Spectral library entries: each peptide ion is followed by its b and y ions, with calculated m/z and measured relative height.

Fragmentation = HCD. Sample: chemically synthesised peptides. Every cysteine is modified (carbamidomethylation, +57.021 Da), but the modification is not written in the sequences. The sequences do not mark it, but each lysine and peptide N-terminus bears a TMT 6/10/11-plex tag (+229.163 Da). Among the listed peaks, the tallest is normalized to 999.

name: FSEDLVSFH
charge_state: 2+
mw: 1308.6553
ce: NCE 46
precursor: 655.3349
productMz: [156.077,303.145,377.239,390.177,464.271,593.313,708.340,821.424,920.493]
I: [559,40,80,10,60,100,999,170,30]
ion: ["y1","y2","b1","y3","b2","b3","b4","b5","b6"]

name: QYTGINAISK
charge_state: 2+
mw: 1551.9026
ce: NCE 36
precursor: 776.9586
productMz: [358.229,376.276,463.308,521.292,576.392,622.340,647.429,679.361,761.472,792.445,874.556,906.488,931.577,977.525,1032.625,1090.609,1177.641,1195.688]
I: [899,999,849,410,370,280,250,400,509,539,60,310,350,450,280,340,230,420]
ion: ["b1","y1","y2","b2","y3","b3","y4","b4","y5","b5","y6","b6","y7","b7","y8","b8","b9","y9"]

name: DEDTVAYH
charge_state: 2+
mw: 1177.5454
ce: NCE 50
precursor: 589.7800
productMz: [156.077,319.140,345.197,474.240,589.267,690.314,789.383,860.420]
I: [999,60,180,140,939,440,80,20]
ion: ["y1","y2","b1","b2","b3","b4","b5","b6"]

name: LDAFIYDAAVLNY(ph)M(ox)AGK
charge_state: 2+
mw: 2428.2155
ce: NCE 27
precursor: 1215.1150
productMz: [343.254,376.276,433.297,458.281,504.334,529.318,651.370,676.387,789.471,894.399,952.534,1008.442,1067.561,1121.526,1138.598,1209.635,1220.595,1291.632,1308.704,1362.669,1421.788,1477.696,1640.759,1971.949]
I: [210,280,280,639,110,190,80,390,649,130,280,320,999,460,280,340,210,170,500,529,170,190,300,130]
ion: ["b1","y1","y2","b2","y3","b3","y4","b4","b5","y5","b6","y6","b7","y7","b8","b9","y8","y9","b10","y10","b11","y11","y12","y15"]

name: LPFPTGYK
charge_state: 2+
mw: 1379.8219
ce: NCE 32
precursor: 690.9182
productMz: [343.254,376.276,397.734,440.307,471.268,519.795,539.339,587.375,596.361,697.408,785.476,794.461,941.529,1005.561,1038.582]
I: [999,90,160,40,30,70,30,130,90,50,10,370,50,10,589]
ion: ["b1","y1","y5^2","b2","y6^2","y7^2","y2","b3","y3","y4","b5","y5","y6","b7","y7"]

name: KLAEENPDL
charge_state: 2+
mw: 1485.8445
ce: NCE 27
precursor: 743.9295
productMz: [247.129,344.182,450.800,458.225,515.321,572.342,587.428,620.869,678.382,700.512,771.549,900.592,1029.635,1143.677]
I: [10,310,80,60,160,639,30,110,999,30,20,40,60,230]
ion: ["y2","y3","b4^2","y4","b5^2","b6^2","b1","b7^2","b8^2","b2","b3","b4","b5","b6"]

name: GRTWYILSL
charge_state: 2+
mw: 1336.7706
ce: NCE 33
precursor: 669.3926
productMz: [132.102,219.134,332.218,365.714,443.293,447.245,503.787,544.340,560.329,603.845,730.420,893.483,1006.567,1119.651,1206.683]
I: [70,350,70,30,20,240,629,20,999,669,20,80,150,100,20]
ion: ["y1","y2","y3","b4^2","b2","b5^2","b6^2","b3","b7^2","b8^2","b4","b5","b6","b7","b8"]

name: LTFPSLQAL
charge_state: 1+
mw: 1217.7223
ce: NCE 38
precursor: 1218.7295
productMz: [132.102,331.198,343.254,444.302,591.370,628.366,688.423,775.455,888.539,1016.598]
I: [30,20,619,999,569,60,40,250,90,90]
ion: ["y1","y3","b1","b2","b3","y6","b4","b5","b6","b7"]

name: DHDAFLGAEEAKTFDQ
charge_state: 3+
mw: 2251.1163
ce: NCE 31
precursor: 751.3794
productMz: [147.076,241.632,262.103,299.145,334.664,345.197,408.198,409.172,464.740,469.761,482.256,493.251,510.219,528.769,593.291,597.283,598.803,657.812,668.320,693.330,719.375,815.389,867.477,871.959,922.483,928.473,938.514,985.494,996.017,1053.531,1056.531,1067.557,1185.574,1196.600,1267.637,1314.616,1324.658,1437.742]
I: [200,20,360,240,889,50,909,60,250,10,40,999,90,280,330,180,10,210,330,60,10,480,250,410,140,200,210,110,60,90,80,200,40,120,50,20,150,20]
ion: ["y1","b2^2","y2","b3^2","b4^2","b1","b5^2","y3","b6^2","y6^2","b2","b7^2","y4","b8^2","b9^2","b3","y8^2","b10^2","b4","b11^2","y11^2","b5","y5","b12^2","b13^2","b6","y6","b7","b14^2","b15^2","b8","y7","b9","y8","y9","b10","y10","y11"]

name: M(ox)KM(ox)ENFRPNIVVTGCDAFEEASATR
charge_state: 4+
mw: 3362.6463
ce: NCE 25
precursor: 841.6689
productMz: [434.236,505.273,617.672,634.315,650.695,684.378,763.358,795.071,818.750,867.772,910.427,910.787,953.801,975.539,981.464,1096.491,1227.621]
I: [200,400,200,599,599,400,999,799,999,400,799,400,400,400,200,200,400]
ion: ["y4","y5","b11^3","y6","b12^3","b13^3","y7","b16^3","b17^3","b18^3","y8","b19^3","b20^3","b12^2","y9","y10","b17^2"]

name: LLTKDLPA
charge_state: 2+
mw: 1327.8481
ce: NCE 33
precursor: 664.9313
productMz: [187.108,343.254,456.338,457.826,515.339,557.386,571.881,620.407,772.477,873.524,986.608,1029.671,1142.755]
I: [80,110,40,30,999,10,649,50,10,50,60,20,30]
ion: ["y2","b1","b2","b4^2","b5^2","b3","b6^2","b7^2","y5","y6","y7","b5","b6"]